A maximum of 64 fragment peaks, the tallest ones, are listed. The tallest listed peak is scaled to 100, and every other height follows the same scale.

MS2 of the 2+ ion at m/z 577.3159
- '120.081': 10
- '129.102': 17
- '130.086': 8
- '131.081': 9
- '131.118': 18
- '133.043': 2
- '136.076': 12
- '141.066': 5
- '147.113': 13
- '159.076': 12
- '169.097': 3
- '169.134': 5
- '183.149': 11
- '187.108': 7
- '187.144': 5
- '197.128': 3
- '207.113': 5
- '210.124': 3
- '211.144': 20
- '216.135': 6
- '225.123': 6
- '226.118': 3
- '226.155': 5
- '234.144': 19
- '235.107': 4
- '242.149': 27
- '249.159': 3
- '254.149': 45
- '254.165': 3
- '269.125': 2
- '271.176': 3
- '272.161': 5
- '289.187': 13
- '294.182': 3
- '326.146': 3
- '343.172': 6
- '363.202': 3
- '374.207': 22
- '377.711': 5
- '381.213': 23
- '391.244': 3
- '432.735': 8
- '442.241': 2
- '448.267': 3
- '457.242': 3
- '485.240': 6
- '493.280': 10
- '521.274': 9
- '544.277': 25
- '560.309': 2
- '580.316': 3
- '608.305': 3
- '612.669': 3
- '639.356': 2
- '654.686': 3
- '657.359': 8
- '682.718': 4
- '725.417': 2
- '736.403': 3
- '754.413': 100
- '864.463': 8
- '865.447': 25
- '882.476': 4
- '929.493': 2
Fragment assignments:
120.08,immonium F
129.10,y1-H2O
130.09,y1-NH3
131.08,a2
136.08,immonium Y
141.07,b2-H2O
147.11,y1
159.08,b2
183.15,internal PL-CO
207.11,internal FS-CO
211.14,internal PL
216.14,y2-H2O
226.12,internal QP
234.14,y2
235.11,internal FS
242.15,internal LQ
254.15,b3-H2O
272.16,b3
363.20,y3-H2O
374.21,internal PLY
377.71,y6^2
381.21,y3
432.74,y7-H2O^2
521.27,internal PLYF
544.28,y4
608.31,internal PLYFS
657.36,y5
736.40,y6-H2O
754.41,y6
864.46,y7-H2O
865.45,y7-NH3
882.48,y7
Likeliest peptide: GTLQPLYFSK
Estimated confidence: 99%
Calculated monoisotopic mass: 1152.6179 Da | Bond coverage: 8 of 9 | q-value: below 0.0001 | Taxon: Trichoplusia ni | Residues whose order the peaks leave open: G1-T2

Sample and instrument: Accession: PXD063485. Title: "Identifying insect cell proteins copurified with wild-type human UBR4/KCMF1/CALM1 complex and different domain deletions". This sample is of Trichoplusia ni origin. Sample details: strain: High Five cells; material: purified recombinant human UBR4/KCMF1/CALM1 complex with copurified insect proteins; extract: HisTrap affinity and size-exclusion purification. Protease: trypsin. Spectra from Orbitrap Exploris 480, fragmentation method HCD.